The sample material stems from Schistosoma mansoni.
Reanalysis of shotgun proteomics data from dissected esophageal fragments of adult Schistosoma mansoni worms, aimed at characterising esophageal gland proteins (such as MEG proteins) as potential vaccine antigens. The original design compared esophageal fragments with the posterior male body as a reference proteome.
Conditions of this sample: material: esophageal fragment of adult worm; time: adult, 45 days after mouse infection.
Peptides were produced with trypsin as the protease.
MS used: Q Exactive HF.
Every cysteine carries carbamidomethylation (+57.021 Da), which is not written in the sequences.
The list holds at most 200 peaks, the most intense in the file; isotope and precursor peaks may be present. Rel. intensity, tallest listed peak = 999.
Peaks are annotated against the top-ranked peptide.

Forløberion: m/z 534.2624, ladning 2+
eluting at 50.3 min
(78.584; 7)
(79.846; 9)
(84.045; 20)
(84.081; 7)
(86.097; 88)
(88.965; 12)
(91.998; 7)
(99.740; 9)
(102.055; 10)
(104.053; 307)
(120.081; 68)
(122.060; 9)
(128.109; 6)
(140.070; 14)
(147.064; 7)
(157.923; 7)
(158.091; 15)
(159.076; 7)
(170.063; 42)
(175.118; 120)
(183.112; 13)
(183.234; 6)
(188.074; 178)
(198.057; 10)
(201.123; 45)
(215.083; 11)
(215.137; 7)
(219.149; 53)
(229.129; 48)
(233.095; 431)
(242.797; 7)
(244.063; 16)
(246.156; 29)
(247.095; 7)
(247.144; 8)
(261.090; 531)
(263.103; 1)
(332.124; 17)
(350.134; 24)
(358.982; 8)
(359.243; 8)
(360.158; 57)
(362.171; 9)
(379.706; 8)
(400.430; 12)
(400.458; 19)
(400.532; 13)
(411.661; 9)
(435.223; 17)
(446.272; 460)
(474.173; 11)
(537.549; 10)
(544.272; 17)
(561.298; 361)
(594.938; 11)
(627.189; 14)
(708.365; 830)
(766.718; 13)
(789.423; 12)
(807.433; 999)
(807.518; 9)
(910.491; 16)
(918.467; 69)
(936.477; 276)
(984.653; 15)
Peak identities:
ion	m/z
y7	807.433
y6	708.365
b2	261.090
y4	446.272
a2	233.095
y5	561.298
imm. M	104.053
y8	936.477
y1	175.118
imm. L/I	86.097
y8-H2O	918.467
imm. F	120.081
b3	360.158
int. VF-CO	219.149
y2-NH3	229.129
int. SI	201.123
y2	246.156
int. FDS	350.134
imm. E-H2O	84.045
y5-NH3	544.272
int. FDS-H2O	332.124
y1-NH3	158.091
int. SI-H2O	183.112
y7-H2O	789.423
imm. E	102.055
int. VFD	362.171
int. VF	247.144
y3	359.243
int. FD	263.103
Best candidate: MEVFDSIAR
ID confidence: confident
Mods: none
Precursor mass error: -1.4 ppm
Explained intensity: 90%
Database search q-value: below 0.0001
Neutral mass: 1066.510 Da